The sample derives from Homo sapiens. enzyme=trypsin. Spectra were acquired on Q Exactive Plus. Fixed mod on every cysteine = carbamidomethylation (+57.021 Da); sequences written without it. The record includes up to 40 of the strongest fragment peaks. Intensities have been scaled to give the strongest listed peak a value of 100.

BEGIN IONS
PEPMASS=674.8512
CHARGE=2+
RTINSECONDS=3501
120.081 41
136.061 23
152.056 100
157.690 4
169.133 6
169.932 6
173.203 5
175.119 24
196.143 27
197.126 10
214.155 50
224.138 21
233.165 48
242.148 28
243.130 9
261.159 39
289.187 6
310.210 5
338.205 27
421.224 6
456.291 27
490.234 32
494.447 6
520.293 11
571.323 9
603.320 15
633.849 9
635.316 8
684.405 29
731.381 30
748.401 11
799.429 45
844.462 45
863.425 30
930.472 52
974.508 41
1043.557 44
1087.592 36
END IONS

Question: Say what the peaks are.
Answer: 175.119 -> y1, 421.224 -> y3, 520.293 -> y4, 635.316 -> y5, 748.401 -> y6, 863.425 -> y7, 242.148 -> b2, 456.291 -> y4-CH4SO, 571.323 -> y5-CH4SO, 684.405 -> y6-CH4SO, 731.381 -> y6-NH3, 799.429 -> y7-CH4SO, 930.472 -> y8-CH4SO, 1043.557 -> y9-CH4SO, 224.138 -> b2-H2O, 338.205 -> b3-NH3, 214.155 -> a2

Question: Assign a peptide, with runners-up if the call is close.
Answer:
1. QLLMDLDVVM[+15.9949]R (99%)